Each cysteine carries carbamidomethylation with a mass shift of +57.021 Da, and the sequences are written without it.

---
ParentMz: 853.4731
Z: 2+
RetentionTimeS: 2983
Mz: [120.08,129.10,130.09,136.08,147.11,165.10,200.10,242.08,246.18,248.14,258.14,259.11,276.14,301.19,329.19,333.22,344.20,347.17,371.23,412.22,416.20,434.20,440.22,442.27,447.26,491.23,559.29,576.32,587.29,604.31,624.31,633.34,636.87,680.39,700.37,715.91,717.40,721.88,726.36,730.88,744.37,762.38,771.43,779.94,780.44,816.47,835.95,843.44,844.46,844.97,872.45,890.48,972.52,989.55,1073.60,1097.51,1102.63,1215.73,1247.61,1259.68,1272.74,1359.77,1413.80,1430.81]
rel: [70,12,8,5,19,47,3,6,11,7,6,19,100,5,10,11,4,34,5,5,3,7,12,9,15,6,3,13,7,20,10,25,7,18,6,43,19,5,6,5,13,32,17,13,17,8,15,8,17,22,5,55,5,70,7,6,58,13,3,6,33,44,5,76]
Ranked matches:
#1 FQASGLIVKEWNSVK (99%)
Molecular formula: C79H124N20O22
Theoretical neutral mass: 1704.9199 Da
Precursor mass error: +6.9 ppm
Backbone bonds with an ion: 14 of 14
Protein match: Activating signal cointegrator 1 complex subunit 1 (ASCC1, Q8N9N2)
Position in protein: 289-303
Residues whose order the peaks leave open: none
What each peak is: 276.14: b2, 1430.81: y13, 120.08: F immonium, 989.55: y8, 1102.63: y9, 890.48: y7, 1359.77: y12, 715.91: y13²⁺, 347.17: b3, 1272.74: y11, 762.38: y6, 633.34: y5, 844.97: prec-NH3²⁺, 604.31: b6, 717.40: b7, 259.11: b2-NH3, 147.11: y1, 680.39: y12²⁺, 780.44: y14²⁺+i, 771.43: y14-NH3²⁺, 844.46: prec-H2O²⁺, 447.26: y4, 744.37: y6-H2O, 779.94: y14²⁺, 576.32: a6, 129.10: y1-H2O, 246.18: y2, 333.22: y3, 329.19: internal-ASGL, 816.47: b8, 130.09: y1-NH3, 1073.60: b10, 587.29: b6-NH3, 434.20: b4, 248.14: a2, 636.87: y11²⁺, 258.14: internal-KE, 491.23: b5, 700.37: b7-NH3, 1259.68: b11, 730.88: b13²⁺, 972.52: y8-NH3, 721.88: b13-H2O²⁺, 371.23: internal-SGLI, 200.10: internal-QA, 416.20: b4-H2O

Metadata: Organism: Homo sapiens. The proteins were cleaved with trypsin. Fragmentation mode: HCD.